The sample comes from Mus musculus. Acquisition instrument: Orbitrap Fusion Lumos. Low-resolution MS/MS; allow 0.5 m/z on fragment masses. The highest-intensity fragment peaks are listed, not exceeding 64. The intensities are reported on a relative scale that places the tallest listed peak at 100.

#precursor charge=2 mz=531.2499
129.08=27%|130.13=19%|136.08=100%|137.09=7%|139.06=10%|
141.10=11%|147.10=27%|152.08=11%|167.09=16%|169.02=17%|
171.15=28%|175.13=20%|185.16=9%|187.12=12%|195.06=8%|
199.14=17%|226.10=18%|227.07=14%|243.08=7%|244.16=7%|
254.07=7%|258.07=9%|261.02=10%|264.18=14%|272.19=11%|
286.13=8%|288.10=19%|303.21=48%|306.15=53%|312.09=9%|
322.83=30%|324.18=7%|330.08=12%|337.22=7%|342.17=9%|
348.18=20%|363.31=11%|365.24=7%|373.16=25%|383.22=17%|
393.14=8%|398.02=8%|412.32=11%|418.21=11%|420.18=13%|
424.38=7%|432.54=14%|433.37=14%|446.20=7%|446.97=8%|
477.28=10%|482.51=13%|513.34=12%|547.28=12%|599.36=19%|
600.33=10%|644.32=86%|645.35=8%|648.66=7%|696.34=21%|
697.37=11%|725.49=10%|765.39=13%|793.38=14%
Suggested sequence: VVS[+79.9663]PPEPEK (confidence 99%)
Mods: phosphorylation on S3; Chemical formula: C44H73N10O18P; Matched intensity: 21%; Backbone bonds with an ion: 5 of 8; Organism: Mus musculus; Order not shown by the fragments: P5-E6, P7-E8
Fragment matches:
| m/z | ion |
|---|---|
| 129.08 | y1-H2O |
| 147.10 | y1 |
| 171.15 | a2 |
| 199.14 | b2 |
| 348.18 | b3-H2O |
| 365.24 | b4-H3PO4 |
| 373.16 | y3 |
| 446.20 | b4-NH3 |
| 599.36 | y5 |
| 696.34 | y6 |
| 697.37 | y6 M+1 |
| 765.39 | y7-H3PO4 |